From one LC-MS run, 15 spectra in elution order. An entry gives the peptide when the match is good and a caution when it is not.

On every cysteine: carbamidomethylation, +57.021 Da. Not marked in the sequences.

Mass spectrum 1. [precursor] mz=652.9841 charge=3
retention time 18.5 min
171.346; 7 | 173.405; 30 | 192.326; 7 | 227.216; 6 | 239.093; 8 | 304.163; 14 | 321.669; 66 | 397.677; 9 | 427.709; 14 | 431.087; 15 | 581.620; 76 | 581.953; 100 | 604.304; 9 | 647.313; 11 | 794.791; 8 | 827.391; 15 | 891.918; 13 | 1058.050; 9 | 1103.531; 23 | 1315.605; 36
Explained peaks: 304.163 (y2) | 321.669 (b5^2) | 427.709 (b7^2) | 581.620 (y14^3) | 581.953 (y14^3+i) | 604.304 (y5) | 647.313 (precursor-NH3^3) | 827.391 (b14^2) | 891.918 (b15^2) | 1103.531 (y9) | 1315.605 (y11)
Best hit: VDRRDPN[Deamidated]EEQLTAQER
Chance of being right: 85%
Alternative assignments: something else - 15%
Elemental formula: C78H129N27O32
Calculated monoisotopic mass: 1955.9297 Da
Error: +0.4 ppm
Source protein: AAA ATPase forming ring-shaped complexes (mpa, A0A0D8FXC0)
Precursor neutral mass: 1955.930 Da

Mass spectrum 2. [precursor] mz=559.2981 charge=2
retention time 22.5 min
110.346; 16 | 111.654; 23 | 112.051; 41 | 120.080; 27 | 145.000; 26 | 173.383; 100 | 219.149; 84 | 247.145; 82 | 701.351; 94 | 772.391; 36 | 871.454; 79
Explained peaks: 120.080 (imm F) | 219.149 (a2) | 247.145 (b2) | 701.351 (y6) | 772.391 (y7) | 871.454 (y8)
Best hit: FVVAPAQEQ[Deamidated]K
Chance of being right: 45%
Alternative assignments: FVVAPAQ[Deamidated]EQK - 40%; something else - 15%
Source protein: Uncharacterized protein (FEAC_18960, A0A0D8FVY4)
Precursor neutral mass: 1116.582 Da

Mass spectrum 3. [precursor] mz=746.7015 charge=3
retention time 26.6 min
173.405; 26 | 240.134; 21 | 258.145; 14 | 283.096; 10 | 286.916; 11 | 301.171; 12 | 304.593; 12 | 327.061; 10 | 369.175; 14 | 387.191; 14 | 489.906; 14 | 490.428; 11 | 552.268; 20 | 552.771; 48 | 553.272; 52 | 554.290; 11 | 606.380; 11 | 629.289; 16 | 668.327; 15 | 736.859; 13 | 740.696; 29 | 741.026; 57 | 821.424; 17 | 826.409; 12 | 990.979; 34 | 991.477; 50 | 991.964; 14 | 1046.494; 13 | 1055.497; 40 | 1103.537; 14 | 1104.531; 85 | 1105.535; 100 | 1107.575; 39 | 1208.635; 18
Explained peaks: 240.134 (b2-H2O) | 258.145 (b2) | 369.175 (b3-H2O) | 387.191 (b3) | 629.289 (b11^2) | 668.327 (y5) | 740.696 (precursor-H2O^3) | 741.026 (precursor-NH3^3) | 826.409 (y14^2) | 990.979 (y17^2) | 991.477 (y17^2+i) | 1046.494 (b18^2) | 1055.497 (y18^2)
Best hit: KEEAEVRN[Deamidated]NADTLVYQTEK
Chance of being right: 45%
Alternative assignments: KEEAEVRNN[Deamidated]ADTLVYQTEK - 40%; something else - 15%
Source protein: Chaperone protein DnaK (dnaK, A0A0D8FY77)
Precursor neutral mass: 2237.083 Da

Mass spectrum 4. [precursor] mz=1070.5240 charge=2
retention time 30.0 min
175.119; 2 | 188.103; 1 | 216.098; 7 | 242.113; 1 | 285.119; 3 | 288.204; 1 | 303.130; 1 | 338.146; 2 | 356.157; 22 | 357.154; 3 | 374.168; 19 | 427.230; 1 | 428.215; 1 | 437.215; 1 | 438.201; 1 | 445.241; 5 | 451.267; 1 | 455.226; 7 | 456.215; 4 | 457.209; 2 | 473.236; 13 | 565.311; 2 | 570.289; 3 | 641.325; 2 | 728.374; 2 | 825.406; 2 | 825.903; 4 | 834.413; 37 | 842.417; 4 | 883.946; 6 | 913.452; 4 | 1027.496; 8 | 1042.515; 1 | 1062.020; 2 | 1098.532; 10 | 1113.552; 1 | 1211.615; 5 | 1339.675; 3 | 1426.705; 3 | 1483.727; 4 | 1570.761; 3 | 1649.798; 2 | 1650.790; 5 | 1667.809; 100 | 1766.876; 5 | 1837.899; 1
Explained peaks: 175.119 (y1) | 188.103 (a2) | 216.098 (b2) | 242.113 (internal-PSG) | 285.119 (b3-H2O) | 288.204 (y2) | 303.130 (b3) | 356.157 (b4-H2O) | 374.168 (b4) | 427.230 (internal-QLAN) | 445.241 (a5) | 451.267 (y3) | 455.226 (b5-H2O) | 473.236 (b5) | 565.311 (y4) | 570.289 (b6) | 728.374 (y5) | 825.406 (y15-H2O^2) | 825.903 (y15-NH3^2) | 834.413 (y15^2) | 842.417 (y6) | 883.946 (y16^2) | 913.452 (y7) | 1027.496 (y8) | 1042.515 (b11) | 1062.020 (precursor-NH3^2) | 1098.532 (y9) | 1113.552 (b12) | 1211.615 (y10) | 1339.675 (y11) | 1426.705 (y12) | 1483.727 (y13) | 1570.761 (y14) | 1649.798 (y15-H2O) | 1650.790 (y15-NH3) | 1667.809 (y15) | 1766.876 (y16)
Best hit: NTSAVPSGSQLANANYNYIR
Chance of being right: 99%
Elemental formula: C91H142N28O32
Calculated monoisotopic mass: 2139.0345 Da
Error: -0.5 ppm
Source protein: Uncharacterized protein (FEAC_18960, A0A0D8FVY4)
Precursor neutral mass: 2139.033 Da

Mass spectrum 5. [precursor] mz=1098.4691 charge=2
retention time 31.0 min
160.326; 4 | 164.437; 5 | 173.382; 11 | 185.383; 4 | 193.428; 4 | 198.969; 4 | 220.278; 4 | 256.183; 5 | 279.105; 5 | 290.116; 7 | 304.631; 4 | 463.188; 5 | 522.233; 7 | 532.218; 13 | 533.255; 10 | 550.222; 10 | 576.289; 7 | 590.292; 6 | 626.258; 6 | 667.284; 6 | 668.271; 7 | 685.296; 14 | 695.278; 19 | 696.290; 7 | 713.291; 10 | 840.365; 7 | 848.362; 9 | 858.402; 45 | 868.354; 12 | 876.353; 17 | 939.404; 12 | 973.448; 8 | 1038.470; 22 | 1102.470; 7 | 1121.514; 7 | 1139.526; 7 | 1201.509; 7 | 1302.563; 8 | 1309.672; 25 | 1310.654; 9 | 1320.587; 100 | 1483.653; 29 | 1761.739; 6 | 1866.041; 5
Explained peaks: 290.116 (b3-H2O) | 522.233 (a7) | 532.218 (b7-H2O) | 550.222 (b7) | 576.289 (internal-PNGHAV) | 590.292 (y5) | 685.296 (a8) | 695.278 (b8-H2O) | 713.291 (b8) | 848.362 (a9) | 858.402 (y8) | 876.353 (b9) | 973.448 (y9) | 1302.563 (y12-H2O) | 1320.587 (y12) | 1483.653 (y13)
Best hit: YSGAGGGYYPSYDPNGHAVTY
Chance of being right: 90%
Elemental formula: C100H130N24O33
Calculated monoisotopic mass: 2194.9232 Da
Error: +0.2 ppm
Source protein: cytochrome-c oxidase (ctaC2, A0A0D8FR91)
Precursor neutral mass: 2194.924 Da

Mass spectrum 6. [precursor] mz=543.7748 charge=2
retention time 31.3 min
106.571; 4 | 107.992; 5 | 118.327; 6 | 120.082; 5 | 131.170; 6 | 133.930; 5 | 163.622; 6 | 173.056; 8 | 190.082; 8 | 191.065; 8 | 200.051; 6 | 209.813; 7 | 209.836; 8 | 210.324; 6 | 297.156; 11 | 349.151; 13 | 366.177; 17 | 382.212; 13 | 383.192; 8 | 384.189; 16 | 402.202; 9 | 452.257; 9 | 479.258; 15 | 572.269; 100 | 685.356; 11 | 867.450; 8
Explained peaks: no ion series assigned
Best hit: unknown
Precursor neutral mass: 1085.535 Da

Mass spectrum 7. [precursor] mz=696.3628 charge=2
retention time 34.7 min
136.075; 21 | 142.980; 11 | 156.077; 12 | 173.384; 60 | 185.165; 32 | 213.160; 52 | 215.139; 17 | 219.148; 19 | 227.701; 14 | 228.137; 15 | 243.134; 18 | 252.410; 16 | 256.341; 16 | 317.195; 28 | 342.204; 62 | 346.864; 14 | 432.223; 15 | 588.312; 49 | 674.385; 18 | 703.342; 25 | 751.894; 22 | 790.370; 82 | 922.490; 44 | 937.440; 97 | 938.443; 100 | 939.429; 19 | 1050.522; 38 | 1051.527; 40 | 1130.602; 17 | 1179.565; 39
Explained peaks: 185.165 (a2) | 213.160 (b2) | 215.139 (internal-LE-CO) | 243.134 (internal-LE) | 317.195 (y3) | 342.204 (b3) | 432.223 (y4) | 588.312 (y6) | 703.342 (y7) | 790.370 (y8) | 937.440 (y9) | 938.443 (y9+i) | 1050.522 (y10) | 1051.527 (y10+i) | 1179.565 (y11)
Best hit: VLEIFSN[Deamidated]GVN[Deamidated]AAR
Chance of being right: 99%
Elemental formula: C61H98N16O21
Calculated monoisotopic mass: 1390.7092 Da
Error: +1.3 ppm
Source protein: Acyl-homoserine lactone acylase QuiP (quiP, A0A0D8FX35)
Precursor neutral mass: 1390.711 Da

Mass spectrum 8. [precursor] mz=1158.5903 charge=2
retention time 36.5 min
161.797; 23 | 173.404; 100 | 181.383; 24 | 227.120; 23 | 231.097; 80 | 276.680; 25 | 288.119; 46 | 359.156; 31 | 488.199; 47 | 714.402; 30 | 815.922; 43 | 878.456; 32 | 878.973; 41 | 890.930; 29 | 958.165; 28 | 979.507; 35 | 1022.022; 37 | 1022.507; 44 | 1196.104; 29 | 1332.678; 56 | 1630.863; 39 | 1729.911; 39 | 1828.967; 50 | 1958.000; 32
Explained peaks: 231.097 (y2) | 288.119 (y3) | 359.156 (y4) | 488.199 (y5) | 815.922 (b16^2) | 979.507 (b19^2) | 1022.022 (y20^2) | 1729.911 (b17) | 1828.967 (b18)
Best hit: TTAPPNLVLGHEITGEVVEAGPD
Chance of being right: 90%
Elemental formula: C101H162N26O36
Calculated monoisotopic mass: 2315.1645 Da
Error: +0.7 ppm
Source protein: Glutathione-independent formaldehyde dehydrogenase (fdhA, A0A0D8FW21)
Precursor neutral mass: 2315.166 Da

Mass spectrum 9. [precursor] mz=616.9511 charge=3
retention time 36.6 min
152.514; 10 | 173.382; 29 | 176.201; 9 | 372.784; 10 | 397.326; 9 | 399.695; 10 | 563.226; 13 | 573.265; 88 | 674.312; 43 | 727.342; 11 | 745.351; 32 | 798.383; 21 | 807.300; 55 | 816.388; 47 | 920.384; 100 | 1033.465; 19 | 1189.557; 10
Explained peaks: 399.695 (y8-H2O^2) | 563.226 (b4) | 573.265 (y5) | 674.312 (y6) | 727.342 (y7-H2O) | 745.351 (y7) | 798.383 (y8-H2O) | 807.300 (b6) | 816.388 (y8) | 920.384 (b7) | 1033.465 (b8)
Best hit: DHYFDELLAATPDRAD
Chance of being right: 90%
Elemental formula: C81H117N21O29
Calculated monoisotopic mass: 1847.8326 Da
Error: -0.6 ppm
Source protein: acetate--CoA ligase (acsA1, A0A0D8FU52)
Precursor neutral mass: 1847.831 Da

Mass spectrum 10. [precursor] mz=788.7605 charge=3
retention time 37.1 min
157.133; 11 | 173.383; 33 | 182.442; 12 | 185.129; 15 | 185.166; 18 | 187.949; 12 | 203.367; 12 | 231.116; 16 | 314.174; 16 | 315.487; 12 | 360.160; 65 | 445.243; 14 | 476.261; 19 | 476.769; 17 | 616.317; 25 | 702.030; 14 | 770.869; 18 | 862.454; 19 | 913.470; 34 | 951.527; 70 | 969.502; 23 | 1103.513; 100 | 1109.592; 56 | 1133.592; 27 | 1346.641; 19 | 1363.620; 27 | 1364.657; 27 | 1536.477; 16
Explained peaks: 157.133 (a2) | 185.129 (b2) | 314.174 (b3) | 476.261 (y9^2) | 862.454 (y17^2) | 951.527 (y9) | 969.502 (y19^2) | 1109.592 (y11)
Best hit: IAELLTESGDLLGTPTAVQ[Deamidated]HAVK
Chance of being right: 75%
Alternative assignments: something else - 25%
Precursor neutral mass: 2363.260 Da

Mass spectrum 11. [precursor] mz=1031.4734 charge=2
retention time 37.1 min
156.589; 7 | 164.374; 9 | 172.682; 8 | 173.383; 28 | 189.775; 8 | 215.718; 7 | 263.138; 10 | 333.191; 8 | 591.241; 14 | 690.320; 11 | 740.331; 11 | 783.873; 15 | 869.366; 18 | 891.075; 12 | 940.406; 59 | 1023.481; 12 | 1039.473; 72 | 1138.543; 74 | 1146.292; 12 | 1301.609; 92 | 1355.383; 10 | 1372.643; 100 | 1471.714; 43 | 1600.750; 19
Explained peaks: 263.138 (internal-YV) | 333.191 (y3) | 591.241 (b5) | 690.320 (b6) | 740.331 (y6) | 869.366 (y7) | 940.406 (y8) | 1023.481 (b9) | 1039.473 (y9) | 1138.543 (y10) | 1301.609 (y11) | 1372.643 (y12) | 1471.714 (y13) | 1600.750 (y14)
Best hit: FQ[Deamidated]GQEVAYVVAEDEYSAR
Chance of being right: 80%
Alternative assignments: FQGQ[Deamidated]EVAYVVAEDEYSAR - 15%
Source protein: Carbon monoxide dehydrogenase large chain (cutL2, A0A0D8FV27)
Precursor neutral mass: 2060.932 Da

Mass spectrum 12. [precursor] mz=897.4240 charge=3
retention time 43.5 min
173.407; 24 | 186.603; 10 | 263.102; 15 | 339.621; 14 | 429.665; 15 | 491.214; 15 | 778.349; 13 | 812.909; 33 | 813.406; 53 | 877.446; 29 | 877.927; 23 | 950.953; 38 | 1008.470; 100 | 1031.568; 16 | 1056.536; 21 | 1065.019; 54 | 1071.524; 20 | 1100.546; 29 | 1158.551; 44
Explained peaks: 263.102 (b2) | 491.214 (b4) | 812.909 (y14^2) | 813.406 (y14^2+i) | 950.953 (y16^2) | 1008.470 (y17^2) | 1056.536 (y9) | 1065.019 (y18^2) | 1100.546 (y19^2)
Best hit: FDLDALDFEPEINDPLADAERER
Chance of being right: 90%
Elemental formula: C117H176N30O43
Calculated monoisotopic mass: 2689.2508 Da
Error: -0.2 ppm
Source protein: Protein GrpE (grpE, A0A0D8FVC0)
Precursor neutral mass: 2689.250 Da

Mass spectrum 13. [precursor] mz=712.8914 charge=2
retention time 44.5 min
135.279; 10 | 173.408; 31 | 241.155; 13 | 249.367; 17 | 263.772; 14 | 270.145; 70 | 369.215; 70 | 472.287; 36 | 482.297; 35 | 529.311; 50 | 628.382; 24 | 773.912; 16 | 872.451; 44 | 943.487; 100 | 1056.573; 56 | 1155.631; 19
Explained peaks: 270.145 (b2) | 369.215 (b3) | 472.287 (y4) | 482.297 (b4) | 529.311 (y5) | 628.382 (y6) | 872.451 (y8) | 943.487 (y9) | 1056.573 (y10) | 1155.631 (y11)
Best hit: [Formyl]-IQVIADEVGPSLR
Chance of being right: 90%
Elemental formula: C62H105N17O21
Calculated monoisotopic mass: 1423.7671 Da
Error: +0.8 ppm
Source protein: Single-stranded DNA-binding protein (ssb, A0A0D8FW67)
Precursor neutral mass: 1423.768 Da

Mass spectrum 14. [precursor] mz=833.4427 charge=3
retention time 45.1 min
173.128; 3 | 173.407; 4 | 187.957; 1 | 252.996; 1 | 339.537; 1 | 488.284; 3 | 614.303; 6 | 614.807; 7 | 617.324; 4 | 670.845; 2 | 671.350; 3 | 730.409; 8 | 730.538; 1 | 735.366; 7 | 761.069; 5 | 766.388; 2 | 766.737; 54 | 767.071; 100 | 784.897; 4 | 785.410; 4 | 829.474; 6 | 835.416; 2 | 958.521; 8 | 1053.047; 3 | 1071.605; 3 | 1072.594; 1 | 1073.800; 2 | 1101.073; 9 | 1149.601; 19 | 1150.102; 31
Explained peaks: 173.128 (a2) | 488.284 (y4) | 617.324 (y5) | 730.409 (y6) | 766.737 (y20^3) | 767.071 (y20^3+i) | 829.474 (y7) | 835.416 (b15^2) | 958.521 (y8) | 1071.605 (y9) | 1101.073 (y19^2) | 1149.601 (y20^2) | 1150.102 (y20^2+i)
Best hit: VTPPSFRPDVTTEIEVIEEIAR
Chance of being right: 90%
Elemental formula: C111H180N28O37
Calculated monoisotopic mass: 2497.3064 Da
Error: -0.1 ppm
Source protein: Phenylalanine--tRNA ligase beta subunit (pheT, A0A0D8FSR6)
Precursor neutral mass: 2497.306 Da

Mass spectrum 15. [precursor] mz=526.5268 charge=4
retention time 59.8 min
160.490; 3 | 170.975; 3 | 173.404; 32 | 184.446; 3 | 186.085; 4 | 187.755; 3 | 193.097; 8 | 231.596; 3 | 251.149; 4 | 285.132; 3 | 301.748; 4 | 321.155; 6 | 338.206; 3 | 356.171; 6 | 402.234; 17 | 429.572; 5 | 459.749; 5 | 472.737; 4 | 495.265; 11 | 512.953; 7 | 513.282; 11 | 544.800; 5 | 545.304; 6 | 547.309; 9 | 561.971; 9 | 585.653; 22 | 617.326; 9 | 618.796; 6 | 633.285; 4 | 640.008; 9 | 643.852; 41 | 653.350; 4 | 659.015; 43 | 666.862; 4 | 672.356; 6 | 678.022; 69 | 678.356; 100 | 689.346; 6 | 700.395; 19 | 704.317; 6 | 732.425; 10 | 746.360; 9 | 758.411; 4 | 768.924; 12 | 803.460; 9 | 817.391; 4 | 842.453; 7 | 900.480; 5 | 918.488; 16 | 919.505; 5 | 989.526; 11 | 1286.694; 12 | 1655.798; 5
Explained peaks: 186.085 (b3) | 251.149 (internal-HL) | 285.132 (internal-FH) | 338.206 (y6^2) | 356.171 (internal-AFH) | 402.234 (y8^2) | 429.572 (y13^3) | 459.749 (y9^2) | 495.265 (y10^2) | 512.953 (y15^3) | 544.800 (y11^2) | 545.304 (y11^2+i) | 547.309 (y5) | 561.971 (y16^3) | 585.653 (y17^3) | 640.008 (y18^3) | 643.852 (y13^2) | 659.015 (y19^3) | 678.022 (y20^3) | 678.356 (y20^3+i) | 700.395 (y14^2) | 704.317 (b7) | 732.425 (y7) | 768.924 (y15^2) | 803.460 (y8) | 817.391 (b8) | 842.453 (y16^2) | 900.480 (y9-H2O) | 918.488 (y9) | 989.526 (y10) | 1286.694 (y13)
Best hit: AGGYAFHLPTVADAGKIEASK
Chance of being right: 99%
Elemental formula: C95H147N25O29
Calculated monoisotopic mass: 2102.0797 Da
Error: -0.7 ppm
Source protein: Uncharacterized protein (FEAC_09450, A0A0D8FVC6)
Precursor neutral mass: 2102.078 Da

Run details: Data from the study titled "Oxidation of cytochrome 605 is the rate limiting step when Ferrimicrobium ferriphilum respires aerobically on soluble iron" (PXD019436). Source species: Ferrimicrobium acidiphilum DSM 19497. Experimental condition: strain: DSM 19497; material: cells. Cleaved with trypsin. The mass spectrometer used was Orbitrap Fusion, with HCD as the fragmentation method.